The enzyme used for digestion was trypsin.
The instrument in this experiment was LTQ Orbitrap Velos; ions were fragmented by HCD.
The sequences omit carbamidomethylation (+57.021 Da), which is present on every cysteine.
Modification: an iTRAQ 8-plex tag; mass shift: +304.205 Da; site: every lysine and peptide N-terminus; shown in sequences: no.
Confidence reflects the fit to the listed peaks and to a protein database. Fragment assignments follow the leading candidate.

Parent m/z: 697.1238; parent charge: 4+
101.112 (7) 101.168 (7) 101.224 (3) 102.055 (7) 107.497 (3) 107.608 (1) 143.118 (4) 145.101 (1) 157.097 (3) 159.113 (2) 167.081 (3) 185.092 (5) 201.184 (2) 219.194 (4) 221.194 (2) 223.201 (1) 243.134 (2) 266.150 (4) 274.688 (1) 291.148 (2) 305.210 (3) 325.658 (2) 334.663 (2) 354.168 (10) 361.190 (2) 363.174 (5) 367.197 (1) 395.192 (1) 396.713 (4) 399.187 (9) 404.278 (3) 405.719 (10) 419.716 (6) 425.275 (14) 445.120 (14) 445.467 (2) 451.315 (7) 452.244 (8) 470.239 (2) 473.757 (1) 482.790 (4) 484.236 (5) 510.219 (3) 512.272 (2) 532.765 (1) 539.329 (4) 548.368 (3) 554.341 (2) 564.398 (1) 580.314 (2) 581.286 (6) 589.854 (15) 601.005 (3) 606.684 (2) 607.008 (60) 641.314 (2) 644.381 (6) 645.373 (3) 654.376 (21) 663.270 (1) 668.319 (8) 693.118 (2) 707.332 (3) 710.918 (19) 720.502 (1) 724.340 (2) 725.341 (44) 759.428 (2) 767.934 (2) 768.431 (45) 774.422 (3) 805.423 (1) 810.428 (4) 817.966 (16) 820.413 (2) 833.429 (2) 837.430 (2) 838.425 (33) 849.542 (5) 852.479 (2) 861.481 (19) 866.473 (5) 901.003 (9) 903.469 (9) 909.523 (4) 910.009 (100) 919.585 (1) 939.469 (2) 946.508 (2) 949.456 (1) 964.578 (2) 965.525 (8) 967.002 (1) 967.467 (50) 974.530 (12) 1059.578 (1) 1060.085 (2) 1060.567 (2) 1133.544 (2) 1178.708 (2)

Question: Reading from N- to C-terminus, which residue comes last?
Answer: Lysine (K)

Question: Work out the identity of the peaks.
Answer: 451.315: y1; 564.398: y2; 720.502: y3; 849.542: y4; 425.275: y4²⁺; 964.578: y5; 482.790: y5²⁺; 539.329: y6²⁺; 1178.708: y7; 589.854: y7²⁺; 654.376: y8²⁺; 710.918: y9²⁺; 768.431: y10²⁺; 817.966: y11²⁺; 861.481: y12²⁺; 910.009: y13²⁺; 607.008: y13³⁺; 974.530: y14²⁺; 1059.578: y16²⁺; 452.244: b1; 581.286: b2; 668.319: b3; 725.341: b4; 838.425: b5; 967.467: b6; 645.373: y8-H2O²⁺; 759.428: y10-H2O²⁺; 852.479: y12-H2O²⁺; 901.003: y13-H2O²⁺; 965.525: y14-H2O²⁺; 707.332: b4-H2O; 774.422: b5-CH4SO; 820.413: b5-H2O; 903.469: b6-CH4SO; 949.456: b6-H2O; 1133.544: b8-H2O; 810.428: a5; 939.469: a6; 157.097: internal PS-CO; 167.081: internal PS-H2O; 185.092: internal PS; 243.134: internal IE; 399.187: internal PSVD; 512.272: internal PSVDL; 641.314: internal PSVDLE; 102.055: Imm-E; 305.210: cleaved tag; 1060.085: y16²⁺ M+1

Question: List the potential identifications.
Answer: M(ox)ESGIEPSVDLETLDERIK (secure)

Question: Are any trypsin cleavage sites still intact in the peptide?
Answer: 1, namely after R17.